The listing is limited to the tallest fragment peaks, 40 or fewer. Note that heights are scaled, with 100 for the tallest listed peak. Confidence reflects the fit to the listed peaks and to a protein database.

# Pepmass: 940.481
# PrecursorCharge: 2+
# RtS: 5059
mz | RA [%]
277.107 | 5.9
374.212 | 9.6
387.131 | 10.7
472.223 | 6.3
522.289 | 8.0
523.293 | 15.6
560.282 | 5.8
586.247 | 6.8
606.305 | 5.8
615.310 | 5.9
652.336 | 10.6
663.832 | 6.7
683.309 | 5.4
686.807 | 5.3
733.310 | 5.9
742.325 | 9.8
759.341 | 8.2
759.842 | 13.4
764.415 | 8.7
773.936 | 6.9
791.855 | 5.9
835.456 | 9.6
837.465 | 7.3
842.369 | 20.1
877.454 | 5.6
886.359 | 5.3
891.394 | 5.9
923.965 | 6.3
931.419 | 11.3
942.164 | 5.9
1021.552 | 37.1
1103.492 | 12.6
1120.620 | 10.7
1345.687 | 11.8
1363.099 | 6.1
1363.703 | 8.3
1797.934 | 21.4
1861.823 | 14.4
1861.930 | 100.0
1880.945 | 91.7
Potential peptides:
  QM[Oxidation]QLENVSVALEFLDK | 90%
Mods: oxidation on M2
Chemical formula: C82H134N20O28S
Calculated mass: 1878.9397 Da
Share of listed intensity explained: 22%
Backbone bonds with an ion: 6 of 15
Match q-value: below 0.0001
Observed mass: 1878.947 Da
Peak assignments:
ion	m/z
y9	1021.552
b7-NH3	842.369
y12-H2O	1345.687
b3-NH3	387.131
y10	1120.620
y7	835.456
y6	764.415
y12	1363.703
y4	522.289

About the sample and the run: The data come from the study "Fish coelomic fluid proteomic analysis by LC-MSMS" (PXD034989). Protease: trypsin. The mass spectrometer used for acquisition was timsTOF Pro.